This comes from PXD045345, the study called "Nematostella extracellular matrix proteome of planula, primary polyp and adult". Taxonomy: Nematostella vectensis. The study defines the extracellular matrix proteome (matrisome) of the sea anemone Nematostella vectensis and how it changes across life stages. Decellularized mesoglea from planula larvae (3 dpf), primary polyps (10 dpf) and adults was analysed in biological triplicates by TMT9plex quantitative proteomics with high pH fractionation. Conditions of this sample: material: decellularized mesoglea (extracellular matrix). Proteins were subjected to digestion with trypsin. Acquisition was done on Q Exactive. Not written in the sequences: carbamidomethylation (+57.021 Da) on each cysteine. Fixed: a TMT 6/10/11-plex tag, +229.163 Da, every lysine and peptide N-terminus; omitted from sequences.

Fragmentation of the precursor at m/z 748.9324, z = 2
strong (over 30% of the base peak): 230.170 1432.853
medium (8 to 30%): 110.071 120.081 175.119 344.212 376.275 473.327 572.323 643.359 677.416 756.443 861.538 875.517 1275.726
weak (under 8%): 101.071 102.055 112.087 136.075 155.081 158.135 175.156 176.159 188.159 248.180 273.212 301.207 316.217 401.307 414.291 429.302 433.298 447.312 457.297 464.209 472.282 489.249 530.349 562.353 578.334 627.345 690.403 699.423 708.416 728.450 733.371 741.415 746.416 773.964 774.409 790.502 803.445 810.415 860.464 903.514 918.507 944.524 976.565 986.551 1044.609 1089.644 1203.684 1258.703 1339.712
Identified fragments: {"376.275": "y1 +K", "447.312": "y2 +A", "741.415": "y4 +FM(ox)", "344.212": "b1 +N", "457.297": "b2 +I", "572.323": "b3 +D", "643.359": "b4 +A", "756.443": "b5 +I", "903.514": "b6 +F", "530.349": "y3-CH4SO", "677.416": "y4-CH4SO", "790.502": "y5-CH4SO", "861.538": "y6-CH4SO", "976.565": "y7-CH4SO", "1089.644": "y8-CH4SO", "986.551": "b7-CH4SO", "316.217": "a1", "429.302": "a2", "728.450": "a5", "875.517": "a6", "120.081": "imm F", "230.170": "tag ion"}
Sequence: NIDAIFM(ox)AK - firm
Chemical formula: C62[13C]8H115N13[15N]2O18S; Calculated monoisotopic mass: 1495.8474 Da; Cleavages seen: 8 of 8; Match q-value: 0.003; Taxon: Nematostella vectensis; Measured neutral mass: 1495.850 Da; Peptide ends: one end was not made by the enzyme